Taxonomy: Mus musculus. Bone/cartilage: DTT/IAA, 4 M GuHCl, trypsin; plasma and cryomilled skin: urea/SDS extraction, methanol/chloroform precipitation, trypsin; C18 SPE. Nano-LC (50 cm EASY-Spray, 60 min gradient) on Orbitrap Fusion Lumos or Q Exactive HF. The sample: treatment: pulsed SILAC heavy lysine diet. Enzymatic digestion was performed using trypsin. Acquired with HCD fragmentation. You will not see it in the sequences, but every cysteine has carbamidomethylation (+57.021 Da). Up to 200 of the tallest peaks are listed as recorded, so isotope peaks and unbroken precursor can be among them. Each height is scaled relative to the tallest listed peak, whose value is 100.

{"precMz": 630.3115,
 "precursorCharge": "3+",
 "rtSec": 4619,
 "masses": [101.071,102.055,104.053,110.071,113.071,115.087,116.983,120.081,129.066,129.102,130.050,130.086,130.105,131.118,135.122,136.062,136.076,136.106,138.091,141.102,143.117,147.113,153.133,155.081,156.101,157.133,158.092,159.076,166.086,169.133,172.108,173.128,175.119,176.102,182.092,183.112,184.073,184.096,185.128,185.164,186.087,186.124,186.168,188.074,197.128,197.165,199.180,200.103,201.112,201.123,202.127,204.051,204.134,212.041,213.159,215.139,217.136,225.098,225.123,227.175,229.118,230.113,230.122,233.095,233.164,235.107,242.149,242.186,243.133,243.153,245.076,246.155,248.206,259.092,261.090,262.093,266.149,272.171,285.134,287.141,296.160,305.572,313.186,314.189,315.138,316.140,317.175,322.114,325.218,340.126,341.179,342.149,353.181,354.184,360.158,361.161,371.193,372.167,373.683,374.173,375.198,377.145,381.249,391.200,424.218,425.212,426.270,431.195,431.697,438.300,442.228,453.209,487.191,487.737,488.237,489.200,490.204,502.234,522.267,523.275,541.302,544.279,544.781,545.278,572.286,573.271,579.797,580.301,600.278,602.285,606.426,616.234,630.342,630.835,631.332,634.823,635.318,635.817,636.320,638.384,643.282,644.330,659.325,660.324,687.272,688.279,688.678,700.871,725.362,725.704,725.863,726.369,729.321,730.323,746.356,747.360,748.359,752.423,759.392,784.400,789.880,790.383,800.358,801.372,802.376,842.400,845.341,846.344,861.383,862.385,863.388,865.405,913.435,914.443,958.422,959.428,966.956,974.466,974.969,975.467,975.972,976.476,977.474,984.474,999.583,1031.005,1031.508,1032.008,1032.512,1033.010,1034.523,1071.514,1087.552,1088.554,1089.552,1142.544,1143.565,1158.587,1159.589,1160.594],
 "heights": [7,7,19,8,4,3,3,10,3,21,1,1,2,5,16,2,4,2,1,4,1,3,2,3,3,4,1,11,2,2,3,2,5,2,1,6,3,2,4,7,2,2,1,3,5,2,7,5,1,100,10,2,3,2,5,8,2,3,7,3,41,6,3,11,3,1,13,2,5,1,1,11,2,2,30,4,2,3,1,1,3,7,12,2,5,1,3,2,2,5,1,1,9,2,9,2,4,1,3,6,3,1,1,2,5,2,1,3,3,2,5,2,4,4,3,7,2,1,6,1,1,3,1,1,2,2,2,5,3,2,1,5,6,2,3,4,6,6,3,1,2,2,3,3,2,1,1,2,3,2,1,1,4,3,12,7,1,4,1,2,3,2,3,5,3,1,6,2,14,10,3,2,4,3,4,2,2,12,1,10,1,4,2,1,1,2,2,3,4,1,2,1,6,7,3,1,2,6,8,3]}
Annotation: y1 +R (175.119), y2 +A (246.155), y3 +E (375.198), y4 +F (522.267), y5 +H (659.325), y6 +S (746.356), y6^2+ (373.683), y7 +D (861.383), y7^2+ (431.195), y8 +I (974.466), y8^2+ (487.737), y9 +L (1087.552), y9^2+ (544.279), y10 +A (1158.587), y10^2+ (579.797), b2 +DL (229.118), b3 +M (360.158), b4 +E (489.200), b5 +L (602.285), b7 +QA (801.372), y1-NH3 (158.092), y11-H2O^2+ (634.823), y11-NH3^2+ (635.318), b3-H2O (342.149), a2 (201.123), int(AL-CO) (157.133), int(QA-CO) (172.108), int(AL) (185.128), int(LI-CO) (199.180), int(QA) (200.103), int(EL-CO) (215.139), int(SH) (225.098), int(EL-H2O) (225.123), int(LI) (227.175), int(ME-CO) (233.095), int(LQ) (242.149), int(EL) (243.133), int(ME) (261.090), int(HF) (285.134), int(LQA) (313.186), int(DSH-H2O) (322.114), int(DSH) (340.126), int(ELQ-H2O) (353.181), int(ELQ) (371.193), int(SHF) (372.167), int(LME) (374.173), int(LQAL) (426.270), int(ELQA) (442.228), int(IDSH) (453.209), int(DSHF) (487.191), int(MELQ) (502.234), imm. Q (101.071), imm. E (102.055), imm. M (104.053), imm. H (110.071), imm. F (120.081), a2 isotope (202.127), b2 isotope (230.122), int(LQ) isotope (243.153), int(ME) isotope (262.093), int(LQA) isotope (314.189), int(ELQ-H2O) isotope (354.184), b3 isotope (361.161), y7^2+ isotope (431.697), y8^2+ isotope (488.237), b4 isotope (490.204), y4 isotope (523.275), y9^2+ isotope (544.781), y9^2+ 2nd isotope (545.278), y10^2+ isotope (580.301), y11-NH3^2+ isotope (635.817), y11-NH3^2+ 2nd isotope (636.320), y5 isotope (660.324), y6 isotope (747.360), y6 2nd isotope (748.359), b7 isotope (802.376), y7 isotope (862.385), y7 2nd isotope (863.388), y8 isotope (975.467), y8 2nd isotope (976.476), y8 3rd isotope (977.474), y9 isotope (1088.554), y9 2nd isotope (1089.552), y10 isotope (1159.589), y10 2nd isotope (1160.594)
Peptide call: DLMELQALIDSHFEAR isolated at M+1 65% / DLMELQ(+0.98)ALIDSHFEAR 25%
Protein match: Troponin T, fast skeletal muscle (Tnnt3, Q9QZ47)